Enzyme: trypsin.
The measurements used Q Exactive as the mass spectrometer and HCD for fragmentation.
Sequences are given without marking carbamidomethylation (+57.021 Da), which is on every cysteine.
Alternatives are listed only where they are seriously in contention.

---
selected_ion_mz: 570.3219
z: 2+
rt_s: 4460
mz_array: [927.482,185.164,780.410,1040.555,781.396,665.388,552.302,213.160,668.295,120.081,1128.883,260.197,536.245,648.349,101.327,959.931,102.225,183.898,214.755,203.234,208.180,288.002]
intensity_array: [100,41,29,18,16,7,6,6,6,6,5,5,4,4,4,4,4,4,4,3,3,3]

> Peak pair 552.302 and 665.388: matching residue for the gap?
gap=113.086; residue=leucine or isoleucine (L/I); residue mass=113.084

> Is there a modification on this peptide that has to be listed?
The answer is no.

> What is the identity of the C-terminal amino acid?
Lysine [K].

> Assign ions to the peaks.
| m/z | ion |
|---|---|
| 260.197 | y2 +IK |
| 552.302 | y4 +YE |
| 665.388 | y5 +I |
| 780.410 | y6 +D |
| 927.482 | y7 +F |
| 1040.555 | y8 +L |
| 213.160 | b2 +VL |
| 648.349 | y5-NH3 |
| 185.164 | a2 |
| 120.081 | imm(F) |

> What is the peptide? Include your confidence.
- VLFDIYEIK [99%]

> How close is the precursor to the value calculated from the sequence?
The calculated value is m/z 570.3210, and the resulting error is +1.6 ppm.

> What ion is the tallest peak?
What appears at m/z 927.482 is y7, namely the last 7 residues (FDIYEIK), charge 1+.

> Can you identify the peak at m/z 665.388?
The signal at m/z 665.388 is annotated y5: the last 5 residues (IYEIK), charge 1+.

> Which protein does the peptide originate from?
Annexin A11 (ANXA11, P50995), residues 274 to 282.